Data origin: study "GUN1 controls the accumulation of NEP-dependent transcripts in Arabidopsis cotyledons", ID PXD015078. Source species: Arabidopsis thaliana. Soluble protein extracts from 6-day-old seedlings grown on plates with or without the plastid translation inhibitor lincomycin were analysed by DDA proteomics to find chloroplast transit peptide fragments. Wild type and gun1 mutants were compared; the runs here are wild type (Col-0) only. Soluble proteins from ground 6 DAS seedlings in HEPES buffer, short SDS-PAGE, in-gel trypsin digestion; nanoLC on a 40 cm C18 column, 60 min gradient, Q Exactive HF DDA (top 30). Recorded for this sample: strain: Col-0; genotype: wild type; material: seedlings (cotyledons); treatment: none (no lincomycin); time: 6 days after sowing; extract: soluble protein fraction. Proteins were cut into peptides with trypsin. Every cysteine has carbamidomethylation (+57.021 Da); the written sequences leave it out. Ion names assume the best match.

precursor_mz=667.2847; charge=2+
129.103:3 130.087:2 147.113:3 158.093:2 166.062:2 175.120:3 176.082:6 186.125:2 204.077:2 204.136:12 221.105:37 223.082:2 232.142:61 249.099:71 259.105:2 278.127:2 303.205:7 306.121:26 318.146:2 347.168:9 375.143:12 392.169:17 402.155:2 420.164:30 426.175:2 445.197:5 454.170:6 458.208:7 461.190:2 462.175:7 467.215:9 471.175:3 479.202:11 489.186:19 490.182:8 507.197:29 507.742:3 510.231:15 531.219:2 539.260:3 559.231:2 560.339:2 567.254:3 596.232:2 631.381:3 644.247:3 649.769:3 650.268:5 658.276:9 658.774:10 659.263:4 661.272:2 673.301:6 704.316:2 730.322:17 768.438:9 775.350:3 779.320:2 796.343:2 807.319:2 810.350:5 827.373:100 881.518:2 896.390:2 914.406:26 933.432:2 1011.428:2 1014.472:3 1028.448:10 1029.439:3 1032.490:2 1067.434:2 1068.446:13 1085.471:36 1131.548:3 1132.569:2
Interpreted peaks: 158.093 (y1-NH3); 175.120 (y1); 221.105 (a2); 232.142 (y2); 249.099 (b2); 259.105 (int(GNS)); 278.127 (a3); 306.121 (b3); 318.146 (int(PGY)); 347.168 (y3); 392.169 (a4); 402.155 (b4-H2O); 420.164 (b4); 479.202 (a5); 489.186 (b5-H2O); 507.197 (b5); 510.231 (y4); 644.247 (b7-NH3); 658.276 (precursor-H2O^2); 658.774 (precursor-NH3^2); 661.272 (b7); 673.301 (y5); 730.322 (y6); 810.350 (y7-NH3); 827.373 (y7); 896.390 (y8-H2O); 914.406 (y8); 1011.428 (y9-NH3); 1028.448 (y9); 1068.446 (y10-NH3); 1085.471 (y10)
Best candidate: [Glu->pyro-Glu]-EHGNSPGYYDGR
Confidence in the match: 75%
Observed mass: 1332.555 Da